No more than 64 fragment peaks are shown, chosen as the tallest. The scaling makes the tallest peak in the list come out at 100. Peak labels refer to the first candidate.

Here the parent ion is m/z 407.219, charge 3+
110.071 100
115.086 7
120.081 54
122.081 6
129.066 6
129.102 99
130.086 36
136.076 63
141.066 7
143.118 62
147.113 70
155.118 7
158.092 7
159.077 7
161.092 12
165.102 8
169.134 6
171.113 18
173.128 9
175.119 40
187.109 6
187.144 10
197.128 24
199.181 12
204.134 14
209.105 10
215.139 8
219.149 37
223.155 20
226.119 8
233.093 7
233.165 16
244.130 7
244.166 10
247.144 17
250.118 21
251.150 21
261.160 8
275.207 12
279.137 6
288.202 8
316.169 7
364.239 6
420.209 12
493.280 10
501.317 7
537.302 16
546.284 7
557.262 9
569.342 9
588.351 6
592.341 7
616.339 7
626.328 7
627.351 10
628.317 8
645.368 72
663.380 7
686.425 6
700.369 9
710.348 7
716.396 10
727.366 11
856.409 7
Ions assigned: [(147.113, "y1"), (204.134, "y2"), (420.209, "y4"), (557.262, "y5"), (279.137, "y5^2+"), (628.317, "y6"), (727.366, "y7"), (856.409, "y8"), (251.150, "b2"), (364.239, "b3"), (493.280, "b4"), (247.144, "b4^2+"), (592.341, "b5"), (663.380, "b6"), (129.102, "y1-18"), (130.086, "y1-17"), (187.109, "y2-17"), (710.348, "y7-17"), (645.368, "b6-18"), (223.155, "a2"), (110.071, "imm H")]
Likeliest peptide: HLIEVAHSEGK
Est. probability: 0.99
PTMs: none
Formula: C53H86N16O17
Theoretical neutral mass: 1218.6357 Da
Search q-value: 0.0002
Measured neutral mass: 1218.635 Da
Residues whose order the peaks leave open: H1-L2, S8-E9

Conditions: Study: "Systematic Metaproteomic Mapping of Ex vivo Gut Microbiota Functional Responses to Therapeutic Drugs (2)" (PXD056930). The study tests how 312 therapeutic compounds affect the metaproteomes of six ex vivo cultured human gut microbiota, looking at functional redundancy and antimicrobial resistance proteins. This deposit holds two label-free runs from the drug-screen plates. Sample conditions: organism: human gut metagenome; material: feces (ex vivo cultured gut microbiota). Digestion: trypsin. Note that the data were acquired on Orbitrap Exploris 480 with HCD fragmentation.